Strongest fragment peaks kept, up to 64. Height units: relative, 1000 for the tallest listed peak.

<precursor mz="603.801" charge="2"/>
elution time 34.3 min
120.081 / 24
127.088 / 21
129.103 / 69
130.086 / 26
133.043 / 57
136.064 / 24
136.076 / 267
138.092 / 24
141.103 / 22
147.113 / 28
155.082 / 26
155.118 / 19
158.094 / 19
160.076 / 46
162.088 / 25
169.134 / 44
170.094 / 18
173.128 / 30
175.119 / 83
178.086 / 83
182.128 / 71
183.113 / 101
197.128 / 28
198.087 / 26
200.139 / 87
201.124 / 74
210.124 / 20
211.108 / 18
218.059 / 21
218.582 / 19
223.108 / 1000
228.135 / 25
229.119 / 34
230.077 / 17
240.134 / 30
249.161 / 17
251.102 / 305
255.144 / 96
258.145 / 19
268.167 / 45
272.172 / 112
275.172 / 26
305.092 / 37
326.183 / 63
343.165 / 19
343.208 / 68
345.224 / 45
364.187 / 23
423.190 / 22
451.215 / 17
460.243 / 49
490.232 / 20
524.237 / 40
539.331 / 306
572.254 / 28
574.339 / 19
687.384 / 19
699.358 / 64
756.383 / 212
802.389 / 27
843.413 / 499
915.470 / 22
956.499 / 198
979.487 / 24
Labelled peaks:
- 133.04: immonium C(cam)
- 136.08: immonium Y
- 158.09: y1-NH3
- 169.13: int. PV-CO
- 173.13: int. LS-CO
- 175.12: y1
- 183.11: int. LS-H2O
- 197.13: int. PV
- 201.12: int. LS
- 218.06: int. GC[Carbamidomethyl]
- 223.11: a2
- 240.13: int. LSG-H2O
- 251.10: b2
- 255.14: y2-NH3
- 258.15: int. LSG
- 268.17: int. PVA
- 272.17: y2
- 305.09: int. SGC[Carbamidomethyl]
- 326.18: y3-NH3
- 343.21: y3
- 364.19: b3
- 451.22: b4
- 490.23: b5-H2O
- 539.33: y5
- 699.36: y6
- 756.38: y7
- 843.41: y8
- 956.50: y9
Peptide: SYLSGC[Carbamidomethyl]PVAPR
Probability: 0.99
Modifications: carbamidomethylation on C6
Theoretical neutral mass: 1205.5863 Da
Explained intensity: 77%
Backbone bonds with an ion: 8 of 10
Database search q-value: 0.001
Organism: Planoprotostelium fungivorum
Specificity: one end was not made by the enzyme

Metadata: Proteolysis was carried out with trypsin. Note that the instrument was Q Exactive HF.